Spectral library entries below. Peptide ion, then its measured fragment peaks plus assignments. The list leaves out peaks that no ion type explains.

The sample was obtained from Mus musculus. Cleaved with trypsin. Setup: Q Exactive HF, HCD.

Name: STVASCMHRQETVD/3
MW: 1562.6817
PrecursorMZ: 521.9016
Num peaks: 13
110.072 51 immonium H
134.045 30 y1
161.092 100 a2
171.076 37 b2-H2O
189.087 85 b2
233.113 21 y2
270.145 37 b3-H2O
603.256 21 y10++
638.775 78 y11++
688.305 56 y12++
747.361 20 y6
884.422 30 y7
1205.505 25 y10
ID confidence: very high